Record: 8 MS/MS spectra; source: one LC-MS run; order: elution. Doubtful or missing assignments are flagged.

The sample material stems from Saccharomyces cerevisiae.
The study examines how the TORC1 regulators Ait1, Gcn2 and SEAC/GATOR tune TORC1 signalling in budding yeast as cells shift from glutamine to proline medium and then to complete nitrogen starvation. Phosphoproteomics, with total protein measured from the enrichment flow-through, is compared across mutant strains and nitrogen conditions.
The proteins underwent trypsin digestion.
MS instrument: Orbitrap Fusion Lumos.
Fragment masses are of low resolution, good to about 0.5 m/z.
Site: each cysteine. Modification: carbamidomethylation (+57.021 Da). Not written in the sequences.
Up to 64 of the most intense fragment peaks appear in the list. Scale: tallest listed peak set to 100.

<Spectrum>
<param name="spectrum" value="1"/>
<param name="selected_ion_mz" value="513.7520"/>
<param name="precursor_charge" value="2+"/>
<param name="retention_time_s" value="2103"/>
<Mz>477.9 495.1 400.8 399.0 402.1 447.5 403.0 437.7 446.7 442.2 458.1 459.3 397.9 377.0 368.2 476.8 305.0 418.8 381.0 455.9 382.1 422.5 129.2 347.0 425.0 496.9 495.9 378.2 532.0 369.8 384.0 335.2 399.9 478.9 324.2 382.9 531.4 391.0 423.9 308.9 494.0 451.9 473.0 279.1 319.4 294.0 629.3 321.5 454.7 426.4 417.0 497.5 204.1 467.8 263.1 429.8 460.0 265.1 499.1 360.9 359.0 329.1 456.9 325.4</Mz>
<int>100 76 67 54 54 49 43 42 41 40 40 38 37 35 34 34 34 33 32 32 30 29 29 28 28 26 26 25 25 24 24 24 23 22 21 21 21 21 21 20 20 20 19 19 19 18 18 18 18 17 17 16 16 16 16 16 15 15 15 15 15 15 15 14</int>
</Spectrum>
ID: ET[+79.9663]SVKPTGK - 80%; alternatively ETS[+79.9663]VKPTGK - 15%
Same sequence; the site is what is uncertain.
Taxon: Saccharomyces cerevisiae
Precursor neutral mass: 1025.489 Da
Assigned peaks under the best match:
y2 204.1
y3 305.0
a3 369.8
b3 397.9
b4-H3PO4 399.0
y4 402.1
b4 496.9
y6 629.3

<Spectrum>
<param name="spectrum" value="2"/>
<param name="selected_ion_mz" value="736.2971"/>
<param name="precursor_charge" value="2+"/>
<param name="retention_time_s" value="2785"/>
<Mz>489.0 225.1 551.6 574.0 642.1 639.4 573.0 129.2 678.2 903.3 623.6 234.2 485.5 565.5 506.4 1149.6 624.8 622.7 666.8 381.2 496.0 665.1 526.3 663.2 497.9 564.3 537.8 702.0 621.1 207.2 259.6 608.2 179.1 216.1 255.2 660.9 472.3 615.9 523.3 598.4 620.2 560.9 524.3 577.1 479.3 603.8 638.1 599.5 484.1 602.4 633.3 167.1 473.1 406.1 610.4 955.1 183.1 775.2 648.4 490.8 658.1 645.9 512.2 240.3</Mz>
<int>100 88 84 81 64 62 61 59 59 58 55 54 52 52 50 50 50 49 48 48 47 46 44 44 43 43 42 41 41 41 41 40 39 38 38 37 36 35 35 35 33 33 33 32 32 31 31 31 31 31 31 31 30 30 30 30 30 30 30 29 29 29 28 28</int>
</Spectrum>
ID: HST[+79.9663]YSSSASSYSK - 55%; alternatively HSTY[+79.9663]SSSASSYSK - 10%; alternatively HS[+79.9663]TYSSSASSYSK - 10%; alternatively HSTYSSSAS[+79.9663]SYSK - 5%
Same sequence; the site is what is uncertain.
Taxon: Saccharomyces cerevisiae
Precursor neutral mass: 1470.580 Da
Assigned peaks under the best match:
b2 225.1
y2 234.2
b3 406.1
y4 484.1
b5-H2O 638.1
y6 642.1
y9 903.3

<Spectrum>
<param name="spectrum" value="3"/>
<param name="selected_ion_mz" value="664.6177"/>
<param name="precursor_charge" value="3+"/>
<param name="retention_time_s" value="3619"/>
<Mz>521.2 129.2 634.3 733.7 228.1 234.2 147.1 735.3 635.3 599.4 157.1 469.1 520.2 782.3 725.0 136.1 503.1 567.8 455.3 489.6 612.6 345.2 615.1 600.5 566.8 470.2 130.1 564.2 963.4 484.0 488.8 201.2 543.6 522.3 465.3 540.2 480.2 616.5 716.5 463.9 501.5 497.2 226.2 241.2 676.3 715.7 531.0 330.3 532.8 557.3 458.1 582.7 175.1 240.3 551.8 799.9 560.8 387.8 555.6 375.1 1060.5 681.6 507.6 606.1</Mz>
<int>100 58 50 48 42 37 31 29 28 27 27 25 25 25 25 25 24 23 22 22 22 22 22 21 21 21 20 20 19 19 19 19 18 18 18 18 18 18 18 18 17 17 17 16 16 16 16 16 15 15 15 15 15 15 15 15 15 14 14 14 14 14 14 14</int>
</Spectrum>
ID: SSAES[+79.9663]SNATNNNTLGTESK - 45%; alternatively SSAESS[+79.9663]NATNNNTLGTESK - 40%; alternatively SSAESSNAT[+79.9663]NNNTLGTESK - 10%
Same sequence; the site is what is uncertain.
Taxon: Saccharomyces cerevisiae
Precursor neutral mass: 1990.831 Da
Assigned peaks under the best match:
y1-H2O 129.2
y1 147.1
b2-H2O 157.1
b2 175.1
b3-H2O 228.1
y2 234.2
y3-H2O 345.2
b4 375.1
b9²⁺ 458.1
y5 521.2
y5 13C 522.3
y6 634.3
b15-H3PO4²⁺ 715.7
y7 735.3
y9 963.4
y10-NH3 1060.5

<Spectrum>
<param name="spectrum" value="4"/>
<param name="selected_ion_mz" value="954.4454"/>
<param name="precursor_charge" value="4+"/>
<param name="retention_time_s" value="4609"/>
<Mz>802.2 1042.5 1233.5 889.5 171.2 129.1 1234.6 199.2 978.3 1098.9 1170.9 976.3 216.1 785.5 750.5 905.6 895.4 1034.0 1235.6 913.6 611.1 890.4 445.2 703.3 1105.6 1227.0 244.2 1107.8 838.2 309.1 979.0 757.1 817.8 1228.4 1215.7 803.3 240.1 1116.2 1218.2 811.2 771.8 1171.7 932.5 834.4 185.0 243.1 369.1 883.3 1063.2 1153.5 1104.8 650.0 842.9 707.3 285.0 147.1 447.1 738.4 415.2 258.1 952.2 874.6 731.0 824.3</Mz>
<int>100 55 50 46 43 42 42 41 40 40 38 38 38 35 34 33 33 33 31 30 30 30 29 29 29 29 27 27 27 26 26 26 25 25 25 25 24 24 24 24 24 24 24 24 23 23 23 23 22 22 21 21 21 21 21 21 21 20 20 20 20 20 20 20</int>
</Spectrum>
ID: [+42.0106]-SSKPDTGSEISGPQRQEEQEQQIEQSSPTEANDR - 90%
Share of listed intensity explained: 31%
Taxon: Saccharomyces cerevisiae
Precursor neutral mass: 3813.752 Da
Assigned peaks:
y8²⁺ 445.2
b14²⁺ 707.3
b15²⁺ 785.5
y7 or b8 802.2
y8 889.5
y8 13C 890.4
y23³⁺ 895.4
b17²⁺ 913.6
y9 976.3
b18²⁺ 978.3
b19²⁺ 1042.5
b21²⁺ 1170.9
y11 1233.5
y11 13C 1234.6

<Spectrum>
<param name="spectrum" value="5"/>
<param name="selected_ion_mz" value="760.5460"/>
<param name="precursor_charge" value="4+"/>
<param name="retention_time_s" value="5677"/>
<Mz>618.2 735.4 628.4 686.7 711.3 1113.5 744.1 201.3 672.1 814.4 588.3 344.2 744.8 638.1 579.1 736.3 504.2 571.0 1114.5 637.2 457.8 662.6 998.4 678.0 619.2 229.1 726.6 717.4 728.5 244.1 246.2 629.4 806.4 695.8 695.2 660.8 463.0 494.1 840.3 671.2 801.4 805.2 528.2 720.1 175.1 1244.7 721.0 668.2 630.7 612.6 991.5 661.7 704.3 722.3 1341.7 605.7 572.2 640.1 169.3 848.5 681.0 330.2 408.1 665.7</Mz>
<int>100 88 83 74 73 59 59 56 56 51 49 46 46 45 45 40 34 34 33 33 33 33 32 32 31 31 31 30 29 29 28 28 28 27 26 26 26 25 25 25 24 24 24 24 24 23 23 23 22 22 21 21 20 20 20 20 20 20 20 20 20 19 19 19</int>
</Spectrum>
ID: ESVHNHS[+79.9663]DGDDVDIPMDDS[+79.9663]PVNEEAR - 75%; alternatively ES[+79.9663]VHNHSDGDDVDIPMDDS[+79.9663]PVNEEAR - 25%
Same sequence; the site is what is uncertain.
Taxon: Saccharomyces cerevisiae
Precursor neutral mass: 3038.155 Da
Assigned peaks under the best match:
y1 175.1
y2 246.2
b8²⁺ 494.1
y4 504.2
b11-H3PO4²⁺ 588.3
y5 618.2
y5 13C 619.2
b11²⁺ 637.2
y12-H3PO4²⁺ 671.2
b12²⁺ 686.7
b13-H3PO4²⁺ 695.2
b6 704.3
y6 717.4
b13²⁺ 744.1
y7 814.4
y9-H3PO4 998.4
b19²⁺ or y10-H3PO4 1113.5
y12-H3PO4 1341.7

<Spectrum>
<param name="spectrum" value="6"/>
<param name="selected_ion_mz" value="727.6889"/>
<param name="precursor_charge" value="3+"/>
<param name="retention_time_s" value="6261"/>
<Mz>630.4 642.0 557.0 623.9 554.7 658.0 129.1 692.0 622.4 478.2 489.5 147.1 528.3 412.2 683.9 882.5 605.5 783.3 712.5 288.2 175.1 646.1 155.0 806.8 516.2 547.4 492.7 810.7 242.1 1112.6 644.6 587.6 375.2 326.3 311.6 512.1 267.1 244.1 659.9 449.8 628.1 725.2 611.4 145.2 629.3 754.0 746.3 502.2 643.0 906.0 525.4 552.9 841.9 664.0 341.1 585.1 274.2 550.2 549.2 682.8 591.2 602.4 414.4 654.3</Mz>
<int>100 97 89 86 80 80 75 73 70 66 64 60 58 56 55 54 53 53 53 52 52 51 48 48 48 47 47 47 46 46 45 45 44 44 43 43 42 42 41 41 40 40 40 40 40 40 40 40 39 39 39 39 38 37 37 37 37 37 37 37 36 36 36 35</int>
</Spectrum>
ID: AT[+79.9663]SADLTSELETVEELHKK - 40%; alternatively ATSADLTS[+79.9663]ELETVEELHKK - 35%; alternatively ATS[+79.9663]ADLTSELETVEELHKK - 15%; alternatively ATSADLT[+79.9663]SELETVEELHKK - 5%
Same sequence; the site is what is uncertain.
Taxon: Saccharomyces cerevisiae
Precursor neutral mass: 2180.045 Da
Assigned peaks under the best match:
y1 147.1
b3-H3PO4 242.1
y3 412.2
y4 525.4
y9²⁺ 557.0
y5 654.3
y6 783.3
y7 882.5
y9 1112.6

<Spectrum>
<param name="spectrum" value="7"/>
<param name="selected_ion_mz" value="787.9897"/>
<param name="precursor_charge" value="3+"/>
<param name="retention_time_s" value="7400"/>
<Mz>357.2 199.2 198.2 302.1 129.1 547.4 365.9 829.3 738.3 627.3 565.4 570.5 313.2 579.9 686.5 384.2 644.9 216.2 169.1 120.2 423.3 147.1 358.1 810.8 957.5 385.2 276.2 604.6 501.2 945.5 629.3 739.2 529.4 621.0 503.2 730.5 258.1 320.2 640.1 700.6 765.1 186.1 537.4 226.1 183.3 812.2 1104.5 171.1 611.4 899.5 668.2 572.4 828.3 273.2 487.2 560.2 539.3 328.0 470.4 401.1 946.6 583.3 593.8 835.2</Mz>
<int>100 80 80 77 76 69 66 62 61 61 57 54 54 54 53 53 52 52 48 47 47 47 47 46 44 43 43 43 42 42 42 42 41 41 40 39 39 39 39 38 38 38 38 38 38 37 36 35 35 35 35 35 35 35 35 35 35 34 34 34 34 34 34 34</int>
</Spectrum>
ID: GSAFS[+79.9663]PDDSVSQFQSDGFM[+15.9949]TR - 55%; alternatively GSAFSPDDSVS[+79.9663]QFQSDGFM[+15.9949]TR - 20%; alternatively GSAFSPDDS[+79.9663]VSQFQSDGFM[+15.9949]TR - 20%
Same sequence; the site is what is uncertain.
Taxon: Saccharomyces cerevisiae
Precursor neutral mass: 2360.947 Da
Assigned peaks under the best match:
imm F 120.2
b3 216.2
y2 276.2
y3 423.3
y4 570.5
y5 or b6 627.3
b15²⁺ or y14²⁺ 810.8
y7 829.3
y8 957.5
y9 1104.5

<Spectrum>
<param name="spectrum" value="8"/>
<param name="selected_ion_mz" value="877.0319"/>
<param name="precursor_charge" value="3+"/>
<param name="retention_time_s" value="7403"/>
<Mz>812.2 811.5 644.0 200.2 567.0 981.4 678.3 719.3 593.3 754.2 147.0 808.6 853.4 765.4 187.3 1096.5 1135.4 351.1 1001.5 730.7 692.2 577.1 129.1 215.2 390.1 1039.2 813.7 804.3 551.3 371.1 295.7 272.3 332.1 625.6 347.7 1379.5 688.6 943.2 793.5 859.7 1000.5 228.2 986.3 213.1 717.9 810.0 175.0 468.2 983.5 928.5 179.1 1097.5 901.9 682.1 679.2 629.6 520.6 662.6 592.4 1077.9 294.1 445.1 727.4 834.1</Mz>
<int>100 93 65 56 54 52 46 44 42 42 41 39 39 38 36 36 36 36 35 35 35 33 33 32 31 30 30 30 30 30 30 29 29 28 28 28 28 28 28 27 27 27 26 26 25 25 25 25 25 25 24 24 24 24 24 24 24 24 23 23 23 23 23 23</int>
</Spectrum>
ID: DVS[+79.9663]PDPIFSPDPADDSSNTSDAGSR - 55%; alternatively DVSPDPIFS[+79.9663]PDPADDSSNTSDAGSR - 30%
Same sequence; the site is what is uncertain.
Taxon: Saccharomyces cerevisiae
Precursor neutral mass: 2628.074 Da
Assigned peaks under the best match:
y1 175.0
a2 187.3
b2 215.2
y4 390.1
y6 592.4
b6-H3PO4 593.3
b12-H3PO4²⁺ 625.6
b7 804.3
b8-H3PO4 853.4
y10 981.4
y11 1096.5
y11 13C 1097.5
b10 1135.4
y14 1379.5